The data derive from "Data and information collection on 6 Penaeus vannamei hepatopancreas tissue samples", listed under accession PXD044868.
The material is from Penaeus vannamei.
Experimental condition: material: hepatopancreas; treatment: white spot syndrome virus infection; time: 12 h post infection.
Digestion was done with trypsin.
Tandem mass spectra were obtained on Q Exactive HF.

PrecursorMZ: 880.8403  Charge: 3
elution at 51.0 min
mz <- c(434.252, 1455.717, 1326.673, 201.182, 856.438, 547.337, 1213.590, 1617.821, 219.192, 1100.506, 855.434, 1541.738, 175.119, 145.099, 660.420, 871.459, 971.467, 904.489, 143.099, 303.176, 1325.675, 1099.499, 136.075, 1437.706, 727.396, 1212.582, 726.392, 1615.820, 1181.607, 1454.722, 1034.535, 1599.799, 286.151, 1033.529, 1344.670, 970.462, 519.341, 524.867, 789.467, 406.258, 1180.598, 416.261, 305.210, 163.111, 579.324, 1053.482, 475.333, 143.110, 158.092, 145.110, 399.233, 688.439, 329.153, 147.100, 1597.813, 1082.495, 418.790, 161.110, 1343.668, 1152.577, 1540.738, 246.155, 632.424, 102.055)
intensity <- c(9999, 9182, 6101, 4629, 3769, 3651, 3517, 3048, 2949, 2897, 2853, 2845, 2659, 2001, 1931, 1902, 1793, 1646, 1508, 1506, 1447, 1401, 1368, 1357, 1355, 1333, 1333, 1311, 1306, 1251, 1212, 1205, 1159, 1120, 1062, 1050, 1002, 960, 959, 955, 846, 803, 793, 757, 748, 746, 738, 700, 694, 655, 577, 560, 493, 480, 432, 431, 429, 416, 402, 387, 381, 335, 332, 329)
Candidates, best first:
1) [iTRAQ8plex]-K[iTRAQ8plex]VLVPTEIVPQDMYFPR, probable, 90%
PTMs: an iTRAQ 8-plex tag on the N-terminus and an iTRAQ 8-plex tag on K1
Theoretical neutral mass: 2639.4970 Da
Intensity explained: 9%
Cleavages seen: 6 of 16
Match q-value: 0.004
Protein match: Uncharacterized protein (C7M84_022289, A0A3R7MS62)
Observed mass: 2639.499 Da
Peak assignments:
175.12 y(1)
1053.48 y(8)
418.79 b(2)²⁺
475.33 b(3)²⁺
524.87 b(4)²⁺
688.44 b(7)²⁺
158.09 y(1)-NH3
102.06 E immonium
136.08 Y immonium
305.21 whole tag
Apparently also in the isolation window: [iTRAQ8plex]-ELLEDEFYIGAR [z=2] - y(2) 246.16, y(3) 303.18, y(4) 416.26, b(2) 547.34, y(5) 579.32, b(3) 660.42, y(6) 726.39, b(4) 789.47, y(7) 855.43, b(5) 904.49, y(8) 970.46, b(6) 1033.53, y(9) 1099.50, b(7) 1180.60, y(10) 1212.58, y(11) 1325.68, b(8) 1343.67